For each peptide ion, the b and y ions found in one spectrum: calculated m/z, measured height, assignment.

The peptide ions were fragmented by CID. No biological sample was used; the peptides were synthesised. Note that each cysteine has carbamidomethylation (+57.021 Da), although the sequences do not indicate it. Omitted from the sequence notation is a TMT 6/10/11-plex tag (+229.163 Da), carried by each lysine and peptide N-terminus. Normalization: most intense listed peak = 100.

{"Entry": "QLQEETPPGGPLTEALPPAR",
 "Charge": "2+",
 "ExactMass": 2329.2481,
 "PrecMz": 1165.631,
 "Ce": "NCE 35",
 "peaks": [[358.23, 5, "b1"], [440.26, 16, "y4"], [471.31, 7, "b2"], [553.35, 1, "y5"], [599.37, 7, "b3"], [624.38, 7, "y6"], [686.88, 3, "y14^2"], [728.41, 16, "b4"], [753.43, 2, "y7"], [801.93, 5, "y16^2"], [854.47, 3, "y8"], [857.46, 34, "b5"], [930.48, 10, "y18^2"], [958.50, 60, "b6"], [1055.56, 3, "b7"], [1064.61, 9, "y10"], [1121.63, 9, "y11"], [1178.65, 10, "y12"], [1209.63, 4, "b9"], [1266.65, 8, "b10"], [1275.71, 12, "y13"], [1372.76, 100, "y14"], [1473.81, 26, "y15"], [1577.84, 3, "b13"], [1602.85, 11, "y16"], [1706.88, 4, "b14"], [1731.89, 10, "y17"], [1777.92, 4, "b15"], [1859.95, 4, "y18"], [1891.00, 21, "b16"], [1973.03, 6, "y19"]]}

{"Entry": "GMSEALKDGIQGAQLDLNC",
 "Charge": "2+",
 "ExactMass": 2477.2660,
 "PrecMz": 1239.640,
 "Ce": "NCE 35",
 "peaks": [[505.26, 3, "b3"], [634.29, 17, "y5"], [674.37, 7, "b9^2"], [705.34, 13, "b5"], [730.91, 10, "b10^2"], [794.94, 30, "b11^2"], [818.43, 10, "b6"], [823.45, 17, "b12^2"], [858.97, 23, "b13^2"], [887.47, 3, "y14^2"], [890.40, 3, "y8"], [923.00, 20, "b14^2"], [987.51, 3, "y16^2"], [1018.46, 10, "y9"], [1096.55, 7, "y18^2"], [1131.55, 7, "y10"], [1175.69, 30, "b7"], [1188.57, 20, "y11"], [1290.71, 100, "b8"], [1347.73, 7, "b9"], [1460.82, 17, "b10"], [1588.88, 10, "b11"], [1716.94, 7, "b13"], [1844.97, 3, "y15"]]}

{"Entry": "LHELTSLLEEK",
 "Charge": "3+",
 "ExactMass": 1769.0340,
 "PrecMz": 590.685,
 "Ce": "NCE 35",
 "peaks": [[305.18, 2, "b3^2"], [361.72, 5, "b4^2"], [374.23, 5, "y4^2"], [376.28, 35, "y1"], [412.25, 14, "b5^2"], [430.77, 2, "y5^2"], [455.76, 21, "b6^2"], [480.31, 2, "b2"], [505.32, 57, "y2"], [512.31, 38, "b7^2"], [524.81, 1, "y7^2"], [568.85, 49, "b8^2"], [609.36, 2, "b3"], [633.37, 98, "b9^2"], [634.36, 100, "y3"], [697.89, 65, "b10^2"], [722.44, 3, "b4"], [747.45, 40, "y4"], [823.49, 3, "b5"], [860.53, 3, "y5"], [910.52, 2, "b6"], [947.56, 2, "y6"], [1023.60, 6, "b7"], [1136.69, 2, "b8"]]}